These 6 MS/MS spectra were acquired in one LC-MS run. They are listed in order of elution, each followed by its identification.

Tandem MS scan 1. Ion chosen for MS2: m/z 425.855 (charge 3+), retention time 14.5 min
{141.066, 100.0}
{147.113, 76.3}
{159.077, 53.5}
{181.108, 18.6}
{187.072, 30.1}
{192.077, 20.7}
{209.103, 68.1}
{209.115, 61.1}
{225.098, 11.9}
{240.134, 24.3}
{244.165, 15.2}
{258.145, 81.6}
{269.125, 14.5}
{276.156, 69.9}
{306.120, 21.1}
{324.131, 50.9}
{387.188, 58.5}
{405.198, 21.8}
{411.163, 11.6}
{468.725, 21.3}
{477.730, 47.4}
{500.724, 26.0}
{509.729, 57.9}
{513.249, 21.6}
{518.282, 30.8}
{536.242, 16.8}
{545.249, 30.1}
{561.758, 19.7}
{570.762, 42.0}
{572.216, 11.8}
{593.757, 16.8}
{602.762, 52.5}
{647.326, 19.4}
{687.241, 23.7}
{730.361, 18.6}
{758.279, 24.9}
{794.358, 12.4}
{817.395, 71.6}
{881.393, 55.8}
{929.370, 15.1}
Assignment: ADAHSM[Oxidation]ELEEK [0.99]
Protein's organism: Mus musculus
Ion assignments: {"147.113": "y1", "159.077": "a2", "181.108": "internal-AH-CO", "187.072": "b2", "209.103": "internal-AH", "225.098": "internal-HS", "258.145": "y2-H2O", "276.156": "y2", "324.131": "internal-DAH", "387.188": "y3-H2O", "405.198": "y3", "411.163": "internal-DAHS", "477.730": "y8-CH4SO++", "500.724": "y8-H2O++", "509.729": "y8++", "513.249": "y9-CH4SO++", "518.282": "y4", "536.242": "y9-H2O++", "545.249": "y9++", "570.762": "y10-CH4SO++", "593.757": "y10-H2O++", "602.762": "y10++", "647.326": "y5", "730.361": "y6-CH4SO", "758.279": "b7", "794.358": "y6", "817.395": "y7-CH4SO", "881.393": "y7"}

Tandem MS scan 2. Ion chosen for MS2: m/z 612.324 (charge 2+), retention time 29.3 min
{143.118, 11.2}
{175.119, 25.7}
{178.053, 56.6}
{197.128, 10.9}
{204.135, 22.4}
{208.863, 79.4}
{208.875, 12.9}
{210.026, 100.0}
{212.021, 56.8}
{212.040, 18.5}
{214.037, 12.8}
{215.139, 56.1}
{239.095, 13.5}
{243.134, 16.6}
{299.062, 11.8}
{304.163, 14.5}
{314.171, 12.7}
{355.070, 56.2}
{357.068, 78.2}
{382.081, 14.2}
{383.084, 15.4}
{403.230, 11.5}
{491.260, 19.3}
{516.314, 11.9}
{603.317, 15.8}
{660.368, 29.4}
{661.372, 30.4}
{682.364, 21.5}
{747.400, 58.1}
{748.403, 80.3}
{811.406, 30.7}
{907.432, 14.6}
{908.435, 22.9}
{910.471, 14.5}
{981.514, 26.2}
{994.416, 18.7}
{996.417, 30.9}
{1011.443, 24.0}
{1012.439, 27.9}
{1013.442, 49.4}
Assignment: EIAVEHNNLGK [0.99]
Protein's organism: Mus musculus
Ion assignments: {"204.135": "y2", "215.139": "a2", "243.134": "b2", "314.171": "b3", "491.260": "y9++", "603.317": "precursor-H2O++", "682.364": "y6", "811.406": "y7", "907.432": "b8", "910.471": "y8", "981.514": "y9"}

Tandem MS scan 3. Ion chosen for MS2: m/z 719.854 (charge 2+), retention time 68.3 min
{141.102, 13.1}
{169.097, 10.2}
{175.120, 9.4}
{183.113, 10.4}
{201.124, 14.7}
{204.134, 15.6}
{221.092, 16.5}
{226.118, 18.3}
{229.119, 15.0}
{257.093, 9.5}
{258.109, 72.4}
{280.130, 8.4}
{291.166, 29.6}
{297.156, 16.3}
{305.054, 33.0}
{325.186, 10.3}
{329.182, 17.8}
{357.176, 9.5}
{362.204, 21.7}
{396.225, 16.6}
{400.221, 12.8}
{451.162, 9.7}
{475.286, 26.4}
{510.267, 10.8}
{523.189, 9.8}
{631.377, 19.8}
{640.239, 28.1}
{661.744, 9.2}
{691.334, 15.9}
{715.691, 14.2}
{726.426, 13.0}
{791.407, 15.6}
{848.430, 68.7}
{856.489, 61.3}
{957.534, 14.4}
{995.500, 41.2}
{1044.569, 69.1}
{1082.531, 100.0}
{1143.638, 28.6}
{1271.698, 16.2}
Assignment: GAEVSFGC[Carbamidomethyl]GVLASGK [0.99]
Protein's organism: Mus musculus
Ion assignments: {"201.124": "internal-EV-CO", "204.134": "y2", "229.119": "internal-EV", "258.109": "b3", "291.166": "y3", "329.182": "a4", "357.176": "b4", "362.204": "y4", "475.286": "y5", "631.377": "y7", "791.407": "y8", "848.430": "y9", "995.500": "y10", "1082.531": "y11"}
Likely co-fragmented peptide: APQVSTPTLVEAAR (2+, m/z 720.40): b2 169.097, y1 175.120, b3 297.156, b4 396.225, y8 856.489, y9 957.534, y10 1044.569, y11 1143.638, y12 1271.698

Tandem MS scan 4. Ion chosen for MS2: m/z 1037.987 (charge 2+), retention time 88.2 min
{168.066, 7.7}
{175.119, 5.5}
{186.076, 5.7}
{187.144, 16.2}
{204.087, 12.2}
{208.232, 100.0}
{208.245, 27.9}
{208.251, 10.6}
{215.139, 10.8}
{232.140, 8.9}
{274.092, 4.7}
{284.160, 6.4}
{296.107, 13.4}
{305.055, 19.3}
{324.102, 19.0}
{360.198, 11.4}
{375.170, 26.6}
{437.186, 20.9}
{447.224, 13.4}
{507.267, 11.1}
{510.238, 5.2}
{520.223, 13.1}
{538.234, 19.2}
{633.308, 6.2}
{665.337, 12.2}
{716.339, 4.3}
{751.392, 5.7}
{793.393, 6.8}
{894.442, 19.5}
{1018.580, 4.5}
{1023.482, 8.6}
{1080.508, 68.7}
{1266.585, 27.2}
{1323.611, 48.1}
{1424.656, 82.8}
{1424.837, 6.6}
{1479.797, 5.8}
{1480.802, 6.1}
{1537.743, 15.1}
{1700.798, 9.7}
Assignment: TIC[Carbamidomethyl]YITGWGETQGTFGAGR [0.99]
Protein's organism: Mus musculus
Ion assignments: {"175.119": "y1", "187.144": "a2", "215.139": "b2", "232.140": "y2", "296.107": "internal-C[Carbamidomethyl]Y-CO", "324.102": "internal-C[Carbamidomethyl]Y", "360.198": "y4", "375.170": "b3", "437.186": "internal-IC[Carbamidomethyl]Y", "507.267": "y5", "510.238": "a4", "520.223": "b4-H2O", "538.234": "b4", "633.308": "b5-H2O", "665.337": "y7", "793.393": "y8", "894.442": "y9", "1023.482": "y10", "1080.508": "y11", "1266.585": "y12", "1323.611": "y13", "1424.656": "y14", "1537.743": "y15", "1700.798": "y16"}

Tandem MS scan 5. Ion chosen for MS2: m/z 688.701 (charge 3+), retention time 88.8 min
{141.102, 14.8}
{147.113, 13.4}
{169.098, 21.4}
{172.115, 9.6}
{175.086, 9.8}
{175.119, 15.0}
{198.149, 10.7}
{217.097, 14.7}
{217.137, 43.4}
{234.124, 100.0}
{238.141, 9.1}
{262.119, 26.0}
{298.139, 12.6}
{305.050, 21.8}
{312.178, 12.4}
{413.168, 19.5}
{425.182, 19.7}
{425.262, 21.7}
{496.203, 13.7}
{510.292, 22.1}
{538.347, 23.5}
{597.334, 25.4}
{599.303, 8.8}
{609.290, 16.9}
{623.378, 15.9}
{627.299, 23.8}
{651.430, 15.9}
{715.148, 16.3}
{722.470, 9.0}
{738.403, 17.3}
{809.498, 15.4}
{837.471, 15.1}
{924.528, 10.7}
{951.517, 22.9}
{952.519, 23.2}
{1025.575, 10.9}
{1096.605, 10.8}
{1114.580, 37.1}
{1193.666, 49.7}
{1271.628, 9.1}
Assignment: MLPAEDTLPATDSALILHR [0.99]
Protein's organism: Mus musculus
Ion assignments: {"175.119": "y1", "217.137": "a2", "298.139": "internal-PAE", "312.178": "y2", "413.168": "internal-PAED", "425.262": "y3", "538.347": "y4", "597.334": "y11++", "627.299": "internal-PAEDTL", "651.430": "y5", "722.470": "y6", "809.498": "y7", "924.528": "y8", "1025.575": "y9", "1096.605": "y10", "1193.666": "y11"}

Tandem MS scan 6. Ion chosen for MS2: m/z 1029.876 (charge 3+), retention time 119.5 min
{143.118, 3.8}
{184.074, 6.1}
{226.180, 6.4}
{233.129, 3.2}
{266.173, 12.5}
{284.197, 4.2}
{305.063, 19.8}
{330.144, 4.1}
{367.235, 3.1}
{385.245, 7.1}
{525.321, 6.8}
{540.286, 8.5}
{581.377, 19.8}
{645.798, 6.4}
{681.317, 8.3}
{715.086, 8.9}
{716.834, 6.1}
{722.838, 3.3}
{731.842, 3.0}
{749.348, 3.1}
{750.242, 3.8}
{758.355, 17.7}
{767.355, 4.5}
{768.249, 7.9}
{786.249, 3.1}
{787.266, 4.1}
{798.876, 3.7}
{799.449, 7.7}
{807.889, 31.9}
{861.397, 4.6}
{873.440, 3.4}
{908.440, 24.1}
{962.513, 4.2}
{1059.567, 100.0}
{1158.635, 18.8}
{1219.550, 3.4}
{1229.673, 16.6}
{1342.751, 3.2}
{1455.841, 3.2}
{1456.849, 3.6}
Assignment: AVLTMDETGTEAAAATVLLAVPYSMPPIVR [0.90]
Protein's organism: Mus musculus
Ion assignments: {"143.118": "a2", "284.197": "b3", "367.235": "b4-H2O", "385.245": "b4", "581.377": "y5", "799.449": "y7", "861.397": "b8", "962.513": "y8", "1059.567": "y9", "1158.635": "y10", "1219.550": "b12", "1229.673": "y11", "1342.751": "y12", "1455.841": "y13", "1456.849": "y13 isotope"}

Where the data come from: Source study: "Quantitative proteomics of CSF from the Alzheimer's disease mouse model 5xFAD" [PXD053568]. The sample under study is from Mus musculus. The study tests how amyloid pathology in the 5xFAD Alzheimer's disease mouse model changes the cerebrospinal fluid proteome, using an improved CSF collection method. CSF from 7-month-old 5xFAD mice and wild-type littermates (n = 5 each) was analysed by label-free LC-MS/MS with both data-dependent and data-independent acquisition. Enzyme: trypsin. The instrument in this experiment was Q Exactive HF; ions were fragmented by HCD.